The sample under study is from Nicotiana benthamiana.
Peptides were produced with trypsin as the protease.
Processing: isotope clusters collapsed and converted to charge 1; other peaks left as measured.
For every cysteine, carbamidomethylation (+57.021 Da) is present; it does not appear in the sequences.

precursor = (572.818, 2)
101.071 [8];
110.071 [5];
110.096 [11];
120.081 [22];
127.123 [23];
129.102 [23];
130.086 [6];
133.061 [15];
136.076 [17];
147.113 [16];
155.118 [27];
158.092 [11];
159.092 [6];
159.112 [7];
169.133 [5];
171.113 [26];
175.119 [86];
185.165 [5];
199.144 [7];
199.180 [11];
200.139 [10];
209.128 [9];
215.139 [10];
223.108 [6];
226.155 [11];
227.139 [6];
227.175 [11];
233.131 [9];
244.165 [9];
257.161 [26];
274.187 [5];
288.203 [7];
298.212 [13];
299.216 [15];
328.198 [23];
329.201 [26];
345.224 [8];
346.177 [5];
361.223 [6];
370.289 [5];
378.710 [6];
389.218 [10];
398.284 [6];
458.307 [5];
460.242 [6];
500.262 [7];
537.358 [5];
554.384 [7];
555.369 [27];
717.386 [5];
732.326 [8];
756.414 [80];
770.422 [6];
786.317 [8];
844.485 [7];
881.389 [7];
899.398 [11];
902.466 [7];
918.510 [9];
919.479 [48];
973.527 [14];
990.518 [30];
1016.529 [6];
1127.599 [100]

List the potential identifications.
[Delta:H(2)C(2)]-KAYPQAWVR (fairly high, 85%)

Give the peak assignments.
101.071: Q immonium; 127.123: a1; 136.076: Y immonium; 155.118: b1; 158.092: y1-NH3; 159.092: W immonium; 175.119: y1; 209.128: b2-NH3; 226.155: b2; 257.161: y2-NH3; 274.187: y2; 361.223: a3; 378.710: y6^2; 389.218: b3; 460.242: y7^2; 756.414: y6; 919.479: y7; 990.518: y8

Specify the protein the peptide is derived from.
Ribulose bisphosphate carboxylase small subunit (Q8SAQ3), residues 51 to 59.

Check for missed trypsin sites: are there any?
No cut occurred after K1, so the count is 1.

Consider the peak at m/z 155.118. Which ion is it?
At m/z 155.118: b1, corresponding to the first residue (K), charge 1+.

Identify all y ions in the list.
y1, y2, y6, y7 and y8.